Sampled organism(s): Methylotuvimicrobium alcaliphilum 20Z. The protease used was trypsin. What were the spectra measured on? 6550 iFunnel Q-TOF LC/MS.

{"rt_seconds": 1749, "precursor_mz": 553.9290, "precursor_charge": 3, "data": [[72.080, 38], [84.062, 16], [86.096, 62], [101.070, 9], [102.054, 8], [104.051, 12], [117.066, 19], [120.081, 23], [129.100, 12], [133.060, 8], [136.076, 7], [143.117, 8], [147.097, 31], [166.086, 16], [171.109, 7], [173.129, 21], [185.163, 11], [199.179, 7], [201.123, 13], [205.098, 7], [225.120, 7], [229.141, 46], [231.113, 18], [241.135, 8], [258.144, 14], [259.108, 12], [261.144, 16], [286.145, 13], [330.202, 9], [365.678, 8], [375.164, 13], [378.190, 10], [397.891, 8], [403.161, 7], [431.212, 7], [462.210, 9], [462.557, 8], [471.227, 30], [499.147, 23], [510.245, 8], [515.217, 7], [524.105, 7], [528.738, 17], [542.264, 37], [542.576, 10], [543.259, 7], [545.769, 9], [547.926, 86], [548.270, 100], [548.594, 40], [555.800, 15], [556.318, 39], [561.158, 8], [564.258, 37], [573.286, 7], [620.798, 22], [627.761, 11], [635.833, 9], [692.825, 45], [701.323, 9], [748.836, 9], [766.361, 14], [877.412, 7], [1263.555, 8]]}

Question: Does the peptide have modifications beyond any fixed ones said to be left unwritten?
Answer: Nope.

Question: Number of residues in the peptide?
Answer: 14 residues.

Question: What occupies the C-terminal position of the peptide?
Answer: K, that is, lysine.

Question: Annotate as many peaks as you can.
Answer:
378.190 → y6++
471.227 → y7++ +W
528.738 → y8++ +D
564.258 → y9++ +A
620.798 → y10++ +I
692.825 → y12++ +GS
766.361 → y13++ +F
258.144 → y2-NH3+
259.108 → b2-NH3+
403.161 → b4-NH3+
701.323 → b7-H2O+
627.761 → b11-H2O++
101.070 → a1+
547.926 → parent-H2O+++
86.096 → immonium L/I
120.081 → immonium F

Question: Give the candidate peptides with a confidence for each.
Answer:
  QFGSIADWHDDIQK (99%)

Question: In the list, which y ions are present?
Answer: y6, y7, y8, y9, y10, y12 and y13.

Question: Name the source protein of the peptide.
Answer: MxaD-like protein, involved in methanol oxidation (mxaD, G4SV18), residues 47 to 60.

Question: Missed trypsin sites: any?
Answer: Zero.

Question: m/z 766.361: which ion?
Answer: The ion observed at m/z 766.361 is y13++. It represents the last 13 residues (FGSIADWHDDIQK), charge 2+.